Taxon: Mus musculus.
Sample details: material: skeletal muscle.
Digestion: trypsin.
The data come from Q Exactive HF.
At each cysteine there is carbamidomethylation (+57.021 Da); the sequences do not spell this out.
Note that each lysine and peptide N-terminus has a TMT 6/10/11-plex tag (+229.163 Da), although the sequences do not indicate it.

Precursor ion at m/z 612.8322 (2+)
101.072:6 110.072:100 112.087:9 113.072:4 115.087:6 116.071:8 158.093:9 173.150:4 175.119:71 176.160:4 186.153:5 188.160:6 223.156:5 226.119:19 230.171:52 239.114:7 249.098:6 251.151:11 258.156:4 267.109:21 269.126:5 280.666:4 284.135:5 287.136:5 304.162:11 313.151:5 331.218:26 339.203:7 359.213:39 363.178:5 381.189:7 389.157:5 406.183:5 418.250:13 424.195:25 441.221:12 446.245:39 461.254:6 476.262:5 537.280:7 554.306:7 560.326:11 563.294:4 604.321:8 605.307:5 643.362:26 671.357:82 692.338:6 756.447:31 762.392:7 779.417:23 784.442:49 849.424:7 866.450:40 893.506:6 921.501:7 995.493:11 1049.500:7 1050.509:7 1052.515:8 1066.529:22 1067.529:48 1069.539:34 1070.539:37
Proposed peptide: ESPQLHER
ID confidence: secure
Precursor error: +3.0 ppm | Matched intensity: 75% | Cleavages seen: 6 of 7 | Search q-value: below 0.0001 | From protein: Junctophilin-2 (Jph2, Q9ET78) | Residues: 461-468 | Precursor neutral mass: 1223.650 Da | Order not fixed by the main ion series: P3-Q4
Assigned peaks: imm(H) = 110.072, b(4)+ = 671.357, y(1)+ = 175.119, tag ion = 230.171, b(5)+ = 784.442, y(7)+ = 866.450, b(2)+ = 446.245, b(1)+ = 359.213, a(5)+ = 756.447, a(1)+ = 331.218, a(4)+ = 643.362, y(3)-NH3+ = 424.195, y(6)+ = 779.417, internal HE = 267.109, internal PQ = 226.119, a(2)+ = 418.250, y(3)+ = 441.221, internal LH = 251.151, y(2)+ = 304.162, y(1)-NH3+ = 158.093, imm(R-NH3) = 112.087, p-NH3++ = 604.321, y(6)-NH3+ = 762.392, b(6)+ = 921.501, internal HE-CO = 239.114, y(4)-NH3+ = 537.280, internal PQL = 339.203, y(4)+ = 554.306, y(7)-NH3+ = 849.424, internal HE-H2O = 249.098, imm(Q) = 101.072, b(6)++ = 461.254, a(6)+ = 893.506, internal LH-CO = 223.156, internal PQLH = 476.262, internal PQLHE = 605.307, internal SPQ = 313.151, y(2)-NH3+ = 287.136